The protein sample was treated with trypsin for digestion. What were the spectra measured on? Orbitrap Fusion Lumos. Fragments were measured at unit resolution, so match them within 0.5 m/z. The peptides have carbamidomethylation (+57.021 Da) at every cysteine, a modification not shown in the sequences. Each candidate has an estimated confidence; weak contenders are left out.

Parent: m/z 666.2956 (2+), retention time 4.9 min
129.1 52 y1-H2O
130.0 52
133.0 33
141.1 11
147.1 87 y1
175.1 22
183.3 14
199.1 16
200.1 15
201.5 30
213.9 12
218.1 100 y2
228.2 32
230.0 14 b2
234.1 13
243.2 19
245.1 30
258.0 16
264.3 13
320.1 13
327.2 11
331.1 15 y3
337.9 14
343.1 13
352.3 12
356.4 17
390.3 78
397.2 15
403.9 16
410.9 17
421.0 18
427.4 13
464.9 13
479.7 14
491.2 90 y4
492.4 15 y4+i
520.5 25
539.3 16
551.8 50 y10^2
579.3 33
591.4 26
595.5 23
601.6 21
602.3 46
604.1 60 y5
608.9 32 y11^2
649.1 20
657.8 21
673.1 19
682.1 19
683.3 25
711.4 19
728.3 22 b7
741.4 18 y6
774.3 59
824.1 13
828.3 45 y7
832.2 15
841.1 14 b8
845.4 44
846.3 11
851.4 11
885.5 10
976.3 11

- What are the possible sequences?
  DNGGCSHICIAK
Estimated probability: 0.99

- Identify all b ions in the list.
  b2, b7 and b8.

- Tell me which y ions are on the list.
  y1, y2, y3, y4, y5, y6, y7, y10 and y11.

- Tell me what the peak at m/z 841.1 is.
  m/z 841.1 represents b8, namely the first 8 residues (DNGGCSHI), charge 1+.

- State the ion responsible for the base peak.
  That peak, m/z 218.1, is y2: the last 2 residues (AK), charge 1+.